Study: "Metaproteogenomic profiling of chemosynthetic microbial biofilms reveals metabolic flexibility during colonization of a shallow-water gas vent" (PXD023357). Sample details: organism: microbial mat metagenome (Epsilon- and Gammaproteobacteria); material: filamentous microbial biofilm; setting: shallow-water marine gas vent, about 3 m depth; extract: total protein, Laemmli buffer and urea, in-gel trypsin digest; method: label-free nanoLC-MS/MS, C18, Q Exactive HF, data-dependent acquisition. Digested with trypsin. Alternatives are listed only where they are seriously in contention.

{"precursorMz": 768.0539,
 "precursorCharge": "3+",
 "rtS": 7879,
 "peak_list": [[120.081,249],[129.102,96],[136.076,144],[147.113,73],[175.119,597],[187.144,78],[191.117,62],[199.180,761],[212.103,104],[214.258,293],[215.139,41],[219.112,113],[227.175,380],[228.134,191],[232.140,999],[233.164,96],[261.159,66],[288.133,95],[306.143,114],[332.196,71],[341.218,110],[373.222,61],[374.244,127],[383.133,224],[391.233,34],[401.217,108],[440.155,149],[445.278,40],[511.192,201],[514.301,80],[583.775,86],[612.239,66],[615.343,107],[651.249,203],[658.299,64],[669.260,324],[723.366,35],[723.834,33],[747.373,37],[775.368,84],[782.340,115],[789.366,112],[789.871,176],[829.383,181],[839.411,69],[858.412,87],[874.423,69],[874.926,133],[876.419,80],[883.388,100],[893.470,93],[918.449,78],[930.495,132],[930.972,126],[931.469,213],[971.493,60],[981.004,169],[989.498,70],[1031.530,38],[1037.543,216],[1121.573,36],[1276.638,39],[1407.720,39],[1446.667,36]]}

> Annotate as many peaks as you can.
imm F = 120.08 | y1+ = 175.12 | internal TI-CO = 187.14 | internal FA-CO = 191.12 | a2+ = 199.18 | internal PN = 212.10 | internal TI = 215.14 | internal FA = 219.11 | b2+ = 227.18 | y2+ = 232.14 | internal IF-CO = 233.16 | internal IF = 261.16 | internal FAS-H2O = 288.13 | internal FAS = 306.14 | internal IFA = 332.20 | b3+ = 374.24 | y3+ = 383.13 | y4+ = 440.16 | b4+ = 445.28 | y5+ = 511.19 | b5-H2O+ = 514.30 | y6+ = 612.24 | y7-H2O+ = 651.25 | y7+ = 669.26 | y14++ = 723.83 | y8+ = 782.34 | y16++ = 829.38 | y9+ = 883.39 | y14+ = 1446.67

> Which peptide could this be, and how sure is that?
  IIFASLPNPEHTVTIGTAGC[Trioxidation]GR | 0.90

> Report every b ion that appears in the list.
b2, b3 and b4.

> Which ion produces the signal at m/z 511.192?
The peak at m/z 511.192 comes from y5+, that is, the last 5 residues (AGCGR), charge 1+.